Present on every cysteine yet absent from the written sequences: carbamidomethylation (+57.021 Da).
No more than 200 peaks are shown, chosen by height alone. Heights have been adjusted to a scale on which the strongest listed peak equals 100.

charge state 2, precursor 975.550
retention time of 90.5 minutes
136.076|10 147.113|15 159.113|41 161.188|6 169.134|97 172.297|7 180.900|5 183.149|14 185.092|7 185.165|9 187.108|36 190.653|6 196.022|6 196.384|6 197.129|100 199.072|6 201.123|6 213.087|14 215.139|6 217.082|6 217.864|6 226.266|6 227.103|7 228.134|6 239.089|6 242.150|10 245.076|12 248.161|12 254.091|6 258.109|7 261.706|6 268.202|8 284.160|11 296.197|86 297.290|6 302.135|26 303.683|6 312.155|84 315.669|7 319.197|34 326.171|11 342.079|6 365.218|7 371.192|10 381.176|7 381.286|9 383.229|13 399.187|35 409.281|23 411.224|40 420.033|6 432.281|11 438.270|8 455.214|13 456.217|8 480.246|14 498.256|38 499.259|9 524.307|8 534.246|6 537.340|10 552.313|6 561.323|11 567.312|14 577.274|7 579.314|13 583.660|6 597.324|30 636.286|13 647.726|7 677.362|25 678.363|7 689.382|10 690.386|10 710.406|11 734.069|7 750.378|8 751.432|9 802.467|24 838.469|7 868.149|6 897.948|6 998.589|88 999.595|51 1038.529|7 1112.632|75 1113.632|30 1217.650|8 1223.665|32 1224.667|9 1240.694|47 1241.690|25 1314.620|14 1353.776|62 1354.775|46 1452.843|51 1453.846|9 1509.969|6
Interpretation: SVDPVVLQNPVLQEIATK [secure, 99%]
Calculated mass: 1949.0833 Da | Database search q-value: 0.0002 | Precursor neutral mass: 1949.085 Da | Stretches of unproven order: S1-V2, P10-V11
Peak annotations: 147.113 [y1], 248.161 [y2], 319.197 [y3], 432.281 [y4], 561.323 [y5], 689.382 [y6], 802.467 [y7], 998.589 [y9], 1112.632 [y10], 1240.694 [y11], 1353.776 [y12], 1452.843 [y13], 187.108 [b2], 302.135 [b3], 399.187 [b4], 498.256 [b5], 597.324 [b6], 710.406 [b7], 838.469 [b8], 1223.665 [y11-NH3], 381.176 [b4-H2O], 480.246 [b5-H2O], 579.314 [b6-H2O], 159.113 [a2], 371.192 [a4], 169.134 [int PV-CO], 185.092 [int DP-CO], 197.129 [int PV], 213.087 [int DP], 242.150 [int LQ], 258.109 [int QE], 296.197 [int PVV], 312.155 [int VDP], 409.281 [int PVVL], 411.224 [int VDPV], 438.270 [int PVLQ], 537.340 [int PVVLQ], 567.312 [int PVLQE], 499.259 [b5 M+1], 999.595 [y9 M+1], 1113.632 [y10 M+1], 1224.667 [y11-NH3 M+1], 1241.690 [y11 M+1], 1354.775 [y12 M+1], 1453.846 [y13 M+1]

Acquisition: Proteins were subjected to digestion with trypsin. Data acquired on Q Exactive.